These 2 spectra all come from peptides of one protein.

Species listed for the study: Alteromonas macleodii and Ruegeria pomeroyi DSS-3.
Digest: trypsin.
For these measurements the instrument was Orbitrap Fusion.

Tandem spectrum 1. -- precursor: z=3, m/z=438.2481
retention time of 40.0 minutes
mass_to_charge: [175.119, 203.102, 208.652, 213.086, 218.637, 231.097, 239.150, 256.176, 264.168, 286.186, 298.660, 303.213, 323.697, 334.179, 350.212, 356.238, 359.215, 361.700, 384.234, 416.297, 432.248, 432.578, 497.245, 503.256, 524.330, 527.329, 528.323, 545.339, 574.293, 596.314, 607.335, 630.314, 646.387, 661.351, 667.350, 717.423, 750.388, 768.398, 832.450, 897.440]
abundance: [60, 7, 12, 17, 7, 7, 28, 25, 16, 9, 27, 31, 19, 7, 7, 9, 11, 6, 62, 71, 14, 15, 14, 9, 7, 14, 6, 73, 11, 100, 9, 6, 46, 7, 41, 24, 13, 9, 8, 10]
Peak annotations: 175.119 = y(1) +R, 303.213 = y(2) +K, 416.297 = y(3) +L, 208.652 = y(3)++, 545.339 = y(4) +E, 646.387 = y(5) +T, 323.697 = y(5)++, 717.423 = y(6) +A, 359.215 = y(6)++, 832.450 = y(7) +D, 607.335 = y(10)++ +RQP, 256.176 = b(2) +VR, 384.234 = b(3) +Q, 596.314 = b(5) +PD, 298.660 = b(5)++, 667.350 = b(6) +A, 334.179 = b(6)++, 768.398 = b(7) +T, 897.440 = b(8) +E, 286.186 = y(2)-NH3, 527.329 = y(4)-H2O, 264.168 = y(4)-H2O++, 350.212 = y(6)-H2O++, 239.150 = b(2)-NH3, 750.388 = b(7)-H2O, 356.238 = a(3), 432.248 = p-H2O+++, 203.102 = int TE-CO, 213.086 = int PD, 231.097 = int TE, 497.245 = int RQPD, 432.578 = p-H2O+++ isotope
Possible sequences: {"VRQPDATELKR": "secure"}

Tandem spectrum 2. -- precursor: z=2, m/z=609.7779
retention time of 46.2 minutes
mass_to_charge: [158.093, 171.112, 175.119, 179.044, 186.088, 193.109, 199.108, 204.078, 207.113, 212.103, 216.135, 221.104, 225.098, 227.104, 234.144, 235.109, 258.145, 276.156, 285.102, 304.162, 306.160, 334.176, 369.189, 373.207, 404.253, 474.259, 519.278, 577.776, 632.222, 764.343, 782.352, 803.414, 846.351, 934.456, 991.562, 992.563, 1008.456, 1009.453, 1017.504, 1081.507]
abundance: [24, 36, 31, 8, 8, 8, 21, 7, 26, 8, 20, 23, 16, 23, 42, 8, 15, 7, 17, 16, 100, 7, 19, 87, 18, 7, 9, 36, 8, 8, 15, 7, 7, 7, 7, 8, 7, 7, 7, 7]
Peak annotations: 276.156 = y(2) +EK, 373.207 = y(3) +P, 474.259 = y(4) +T, 803.414 = y(7) +TDL, 934.456 = y(8) +M, 1081.507 = y(9) +M(ox), 285.102 = b(2) +HM(ox), 632.222 = b(5) +MTD, 846.351 = b(7) +LT, 258.145 = y(2)-H2O, 221.104 = b(2)-CH4SO, 782.352 = b(7)-CH4SO, 1008.456 = b(9)-CH4SO, 1009.453 = b(9)-CH4SO isotope
Possible sequences: {"HM(ox)MTDLTPEK": "secure"}

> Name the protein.
NAD(P) transhydrogenase subunit alpha (pntA, Q5LPM8, Ruegeria pomeroyi).

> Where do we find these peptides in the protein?
VRQPDATELKR (74-84), HMMTDLTPEK (338-347).

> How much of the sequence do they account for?
Coverage by residue: 21 of 523 (4%).